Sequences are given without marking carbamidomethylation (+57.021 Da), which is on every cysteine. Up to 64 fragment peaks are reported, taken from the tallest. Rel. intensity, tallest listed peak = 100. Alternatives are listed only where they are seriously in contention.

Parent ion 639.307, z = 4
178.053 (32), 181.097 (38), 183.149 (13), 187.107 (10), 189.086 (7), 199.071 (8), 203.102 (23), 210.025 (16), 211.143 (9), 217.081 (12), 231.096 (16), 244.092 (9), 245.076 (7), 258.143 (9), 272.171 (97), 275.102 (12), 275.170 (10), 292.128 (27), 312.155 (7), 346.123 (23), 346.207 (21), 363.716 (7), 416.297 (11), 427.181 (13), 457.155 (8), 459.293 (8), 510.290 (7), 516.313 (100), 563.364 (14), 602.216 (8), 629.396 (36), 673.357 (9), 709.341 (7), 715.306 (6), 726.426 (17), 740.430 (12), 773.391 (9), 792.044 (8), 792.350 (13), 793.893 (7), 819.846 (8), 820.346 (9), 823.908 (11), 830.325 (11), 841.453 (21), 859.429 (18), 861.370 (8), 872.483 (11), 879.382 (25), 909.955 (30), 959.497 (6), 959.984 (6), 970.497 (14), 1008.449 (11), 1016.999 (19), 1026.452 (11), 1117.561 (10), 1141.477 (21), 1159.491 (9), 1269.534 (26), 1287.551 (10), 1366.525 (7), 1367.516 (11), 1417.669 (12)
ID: YQTEDVTATKGNEFEDYFLKR
Posterior probability: 99%
Not ruled out: none
Calculated mass: 2553.2023 Da; Explained intensity: 25%; Neutral mass: 2553.199 Da; Stretches of unproven order: Y1-Q2, T3-E4, D5-V6, G11-E13, L19-R21
Assignments:
275.102	b2-NH3+
292.128	b2+
346.123	int. TED
363.716	y5++
416.297	y3+
563.364	y4+
709.341	y11++
726.426	y5+
773.391	y12++
823.908	y13++
841.453	y6+
859.429	y14++
909.955	y15++
970.497	y7+
1016.999	y17++
1117.561	y8+
1417.669	y11+

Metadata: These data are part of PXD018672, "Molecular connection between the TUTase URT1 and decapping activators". The material is from Arabidopsis thaliana. Digestion protease: trypsin.